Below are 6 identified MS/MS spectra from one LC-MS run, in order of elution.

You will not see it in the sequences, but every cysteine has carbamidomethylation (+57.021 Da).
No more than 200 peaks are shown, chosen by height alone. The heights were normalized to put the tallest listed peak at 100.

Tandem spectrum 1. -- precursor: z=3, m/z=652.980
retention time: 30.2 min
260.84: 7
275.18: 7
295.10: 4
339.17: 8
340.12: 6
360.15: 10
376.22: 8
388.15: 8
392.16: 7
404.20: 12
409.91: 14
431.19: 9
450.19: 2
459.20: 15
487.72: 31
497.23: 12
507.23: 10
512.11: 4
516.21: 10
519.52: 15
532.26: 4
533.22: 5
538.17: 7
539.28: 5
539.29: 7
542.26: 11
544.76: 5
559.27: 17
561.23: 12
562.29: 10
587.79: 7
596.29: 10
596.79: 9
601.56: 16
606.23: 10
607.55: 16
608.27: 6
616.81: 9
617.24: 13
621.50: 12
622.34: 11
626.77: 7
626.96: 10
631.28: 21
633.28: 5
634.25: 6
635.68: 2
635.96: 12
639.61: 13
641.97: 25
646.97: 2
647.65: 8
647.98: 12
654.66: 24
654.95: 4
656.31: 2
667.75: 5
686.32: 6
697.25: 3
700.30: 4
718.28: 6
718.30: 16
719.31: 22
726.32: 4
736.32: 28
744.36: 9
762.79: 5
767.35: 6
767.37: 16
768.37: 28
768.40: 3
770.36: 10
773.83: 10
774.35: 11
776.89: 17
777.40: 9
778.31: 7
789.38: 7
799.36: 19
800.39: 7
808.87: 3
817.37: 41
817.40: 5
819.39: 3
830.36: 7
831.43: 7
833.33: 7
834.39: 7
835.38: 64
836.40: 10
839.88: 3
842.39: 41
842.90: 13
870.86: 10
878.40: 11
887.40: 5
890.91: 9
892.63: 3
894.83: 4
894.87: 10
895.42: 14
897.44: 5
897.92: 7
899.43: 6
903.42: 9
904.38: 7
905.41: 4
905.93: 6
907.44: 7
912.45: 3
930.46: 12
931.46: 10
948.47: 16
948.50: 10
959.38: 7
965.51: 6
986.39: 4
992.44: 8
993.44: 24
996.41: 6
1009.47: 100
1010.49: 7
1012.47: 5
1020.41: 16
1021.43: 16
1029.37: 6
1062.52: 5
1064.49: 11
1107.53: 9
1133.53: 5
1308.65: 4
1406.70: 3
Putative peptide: EFEKDSVINQNNYTQK (90%)
Mods: none | Monoisotopic mass: 1955.9225 Da | Cleavages seen: 8 of 15 | From protein: NADH dehydrogenase subunit G (SAMN05444388_101710, A0A1M6QB21) | Organism: Flavobacterium johnsoniae
Identified fragments: 376.22 -> y3, 539.29 -> y4, 767.37 -> y6, 895.42 -> y7, 1009.47 -> y8, 1308.65 -> y11, 736.32 -> b6, 835.38 -> b7, 948.47 -> b8, 1062.52 -> b9, 878.40 -> y7-NH3, 992.44 -> y8-NH3, 905.93 -> y15-NH3^2, 388.15 -> b3-H2O, 631.28 -> b5-H2O, 718.30 -> b6-H2O, 360.15 -> b6-NH3^2, 817.37 -> b7-H2O, 930.46 -> b8-H2O, 646.97 -> p-H2O^3, 931.46 -> b8-H2O M+1

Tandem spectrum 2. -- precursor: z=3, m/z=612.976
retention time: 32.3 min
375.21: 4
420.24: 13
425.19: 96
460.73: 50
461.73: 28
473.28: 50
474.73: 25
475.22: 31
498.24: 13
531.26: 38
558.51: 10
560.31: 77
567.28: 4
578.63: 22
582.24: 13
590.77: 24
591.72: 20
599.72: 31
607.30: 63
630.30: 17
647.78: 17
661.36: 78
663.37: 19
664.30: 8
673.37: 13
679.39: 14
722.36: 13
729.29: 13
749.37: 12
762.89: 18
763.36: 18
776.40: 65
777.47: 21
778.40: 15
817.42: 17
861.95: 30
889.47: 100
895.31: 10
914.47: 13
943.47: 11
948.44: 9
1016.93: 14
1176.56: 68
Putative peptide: NAQHFHNVLDTSVQAR (90%)
Mods: none | Monoisotopic mass: 1835.9027 Da | Cleavages seen: 7 of 15 | From protein: Prokaryotic RING finger family 4 (SAMN05444388_102283, A0A1M5IXD0) | Organism: Flavobacterium johnsoniae
Identified fragments: 473.28 -> y4, 560.31 -> y5, 661.36 -> y6, 776.40 -> y7, 889.47 -> y8, 861.95 -> y15^2, 425.19 -> b7^2, 948.44 -> b8, 474.73 -> b8^2, 1176.56 -> b10, 817.42 -> y14-H2O^2, 630.30 -> b11-H2O^2, 607.30 -> p-NH3^3, 498.24 -> FHNV internal

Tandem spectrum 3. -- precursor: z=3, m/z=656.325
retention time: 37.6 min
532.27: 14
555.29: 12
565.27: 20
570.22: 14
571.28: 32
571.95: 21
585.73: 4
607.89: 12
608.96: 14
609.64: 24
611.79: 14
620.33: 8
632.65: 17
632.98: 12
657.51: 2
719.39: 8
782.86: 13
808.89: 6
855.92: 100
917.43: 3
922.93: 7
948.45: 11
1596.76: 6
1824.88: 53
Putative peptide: AANPNNFEKDFVETDKK (90%)
Mods: none | Monoisotopic mass: 1965.9432 Da | Cleavages seen: 6 of 16 | From protein: Cytochrome c-type biogenesis protein CcsB (SAMN05444388_11031, A0A1M5SLW5) | Organism: Flavobacterium johnsoniae
Identified fragments: 620.33 -> y5, 719.39 -> y6, 555.29 -> y9^2, 855.92 -> y14^2, 1824.88 -> y15, 608.96 -> y15^3, 948.45 -> y16^2, 1596.76 -> y13-NH3

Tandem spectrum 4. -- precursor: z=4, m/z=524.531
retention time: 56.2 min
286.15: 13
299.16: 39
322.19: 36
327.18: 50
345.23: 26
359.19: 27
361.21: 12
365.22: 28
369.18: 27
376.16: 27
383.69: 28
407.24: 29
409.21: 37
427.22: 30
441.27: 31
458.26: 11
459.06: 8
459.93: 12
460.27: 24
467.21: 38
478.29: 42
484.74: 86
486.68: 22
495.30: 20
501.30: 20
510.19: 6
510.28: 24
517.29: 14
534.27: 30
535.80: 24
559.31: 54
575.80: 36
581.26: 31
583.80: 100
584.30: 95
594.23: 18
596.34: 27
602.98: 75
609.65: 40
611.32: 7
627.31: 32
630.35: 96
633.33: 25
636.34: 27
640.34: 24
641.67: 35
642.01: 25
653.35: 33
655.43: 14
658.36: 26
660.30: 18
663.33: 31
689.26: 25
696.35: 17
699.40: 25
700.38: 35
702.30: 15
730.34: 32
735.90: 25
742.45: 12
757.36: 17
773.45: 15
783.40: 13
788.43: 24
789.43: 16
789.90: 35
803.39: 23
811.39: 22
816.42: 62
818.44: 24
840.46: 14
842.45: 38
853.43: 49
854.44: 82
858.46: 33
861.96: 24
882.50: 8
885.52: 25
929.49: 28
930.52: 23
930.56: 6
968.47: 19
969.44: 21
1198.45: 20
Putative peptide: ATVTKEWIVVDAEGHNLGR (99%)
Mods: none | Monoisotopic mass: 2094.0858 Da | Cleavages seen: 12 of 18 | From protein: Large ribosomal subunit protein uL13 (rplM, A0A1M5GAA6) | Organism: Flavobacterium johnsoniae
Identified fragments: 345.23 -> y3, 596.34 -> y5, 653.35 -> y6, 327.18 -> y6^2, 853.43 -> y8, 427.22 -> y8^2, 968.47 -> y9, 484.74 -> y9^2, 534.27 -> y10^2, 583.80 -> y11^2, 640.34 -> y12^2, 861.96 -> y15^2, 641.67 -> y17^3, 501.30 -> b5, 630.35 -> b6, 816.42 -> b7, 929.49 -> b8, 788.43 -> a7, 359.19 -> TKE internal, 458.26 -> VTKE internal, 584.30 -> y11^2 M+1, 642.01 -> y17^3 M+1, 789.43 -> a7 M+1

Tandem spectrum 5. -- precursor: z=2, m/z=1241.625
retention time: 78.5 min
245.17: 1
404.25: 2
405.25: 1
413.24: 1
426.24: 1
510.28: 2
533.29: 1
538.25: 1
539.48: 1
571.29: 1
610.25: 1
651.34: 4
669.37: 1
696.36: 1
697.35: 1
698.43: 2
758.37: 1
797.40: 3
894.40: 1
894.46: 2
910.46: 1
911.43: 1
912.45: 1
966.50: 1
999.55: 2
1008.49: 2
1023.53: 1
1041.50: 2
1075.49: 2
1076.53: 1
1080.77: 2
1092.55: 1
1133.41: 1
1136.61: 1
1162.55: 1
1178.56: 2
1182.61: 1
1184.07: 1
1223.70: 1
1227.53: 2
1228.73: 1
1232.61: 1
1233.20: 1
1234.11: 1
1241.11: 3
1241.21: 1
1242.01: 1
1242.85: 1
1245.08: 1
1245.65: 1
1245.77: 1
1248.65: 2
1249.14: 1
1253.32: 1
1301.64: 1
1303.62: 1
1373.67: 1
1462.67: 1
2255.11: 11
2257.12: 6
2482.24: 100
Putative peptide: INPTELENYNLSALDVYEAVSK (90%)
Mods: none | Monoisotopic mass: 2481.2275 Da | Cleavages seen: 10 of 21 | From protein: Cobalt-zinc-cadmium resistance protein CzcA (SAMN05444388_10749, A0A1M5QJB6) | Organism: Flavobacterium johnsoniae
Identified fragments: 404.25 -> y4, 533.29 -> y5, 696.36 -> y6, 910.46 -> y8, 1023.53 -> y9, 2255.11 -> y20, 426.24 -> b4, 797.40 -> b7, 911.43 -> b8, 1301.64 -> b11, 538.25 -> b5-NH3, 651.34 -> b6-NH3, 894.40 -> b8-NH3, 1232.61 -> p-H2O^2, 2482.24 -> p

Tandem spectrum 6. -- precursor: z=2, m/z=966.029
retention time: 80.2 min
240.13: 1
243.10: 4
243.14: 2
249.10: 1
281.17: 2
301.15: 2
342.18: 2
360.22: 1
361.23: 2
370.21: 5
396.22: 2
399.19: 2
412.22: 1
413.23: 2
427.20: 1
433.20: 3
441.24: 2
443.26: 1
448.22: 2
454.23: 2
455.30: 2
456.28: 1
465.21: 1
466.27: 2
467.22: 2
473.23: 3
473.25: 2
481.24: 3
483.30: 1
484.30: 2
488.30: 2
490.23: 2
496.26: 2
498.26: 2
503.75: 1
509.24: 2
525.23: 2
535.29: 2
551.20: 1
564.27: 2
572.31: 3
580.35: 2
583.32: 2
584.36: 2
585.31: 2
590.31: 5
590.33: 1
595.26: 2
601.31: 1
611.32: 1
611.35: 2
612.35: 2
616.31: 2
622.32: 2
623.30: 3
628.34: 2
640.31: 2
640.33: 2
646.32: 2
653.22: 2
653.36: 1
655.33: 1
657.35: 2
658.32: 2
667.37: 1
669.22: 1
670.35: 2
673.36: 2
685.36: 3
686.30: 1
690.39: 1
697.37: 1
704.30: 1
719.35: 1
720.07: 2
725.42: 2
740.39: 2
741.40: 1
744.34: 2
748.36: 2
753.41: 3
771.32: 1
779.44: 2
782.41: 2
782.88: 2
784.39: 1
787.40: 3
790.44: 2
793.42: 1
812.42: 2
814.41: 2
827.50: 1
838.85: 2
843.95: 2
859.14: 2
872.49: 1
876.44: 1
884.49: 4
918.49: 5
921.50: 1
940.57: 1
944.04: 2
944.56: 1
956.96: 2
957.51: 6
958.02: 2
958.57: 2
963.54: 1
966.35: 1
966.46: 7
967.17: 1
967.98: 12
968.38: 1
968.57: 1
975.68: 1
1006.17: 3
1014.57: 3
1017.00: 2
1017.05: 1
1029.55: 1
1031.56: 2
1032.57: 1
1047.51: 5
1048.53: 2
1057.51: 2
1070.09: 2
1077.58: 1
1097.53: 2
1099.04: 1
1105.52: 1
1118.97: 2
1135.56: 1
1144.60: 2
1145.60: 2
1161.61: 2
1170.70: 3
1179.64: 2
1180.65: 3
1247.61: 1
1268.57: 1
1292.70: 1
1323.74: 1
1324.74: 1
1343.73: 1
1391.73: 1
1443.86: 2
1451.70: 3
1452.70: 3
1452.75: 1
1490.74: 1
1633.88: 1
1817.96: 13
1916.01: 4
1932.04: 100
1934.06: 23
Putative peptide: IPSINDIFIQTVTENKV (90%)
Mods: none | Monoisotopic mass: 1930.0411 Da | Cleavages seen: 7 of 16 | From protein: ABC-2 type transport system ATP-binding protein (SAMN05444388_102630, A0A1M5JP56) | Organism: Flavobacterium johnsoniae
Identified fragments: 360.22 -> y3, 790.44 -> y7, 918.49 -> y8, 1633.88 -> y14, 1817.96 -> y16, 640.33 -> b6, 753.41 -> b7, 572.31 -> y5-H2O, 1161.61 -> y10-NH3, 622.32 -> b6-H2O, 623.30 -> b6-NH3, 1323.74 -> b12-H2O, 725.42 -> a7, 957.51 -> p-NH3^2, 1324.74 -> b12-H2O M+1
Probable co-eluting peptide: VNQVGLSVSGGFDYFITK, charge 2, m/z 966.00; its peaks: 441.24 -> b4, 611.35 -> b6, 884.49 -> b9, 1047.51 -> y9, 1145.60 -> b12

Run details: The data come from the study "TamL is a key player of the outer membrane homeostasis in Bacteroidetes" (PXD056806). Origin (species): Flavobacterium johnsoniae. Proteolytic enzyme: trypsin. Instrument of acquisition: timsTOF Pro.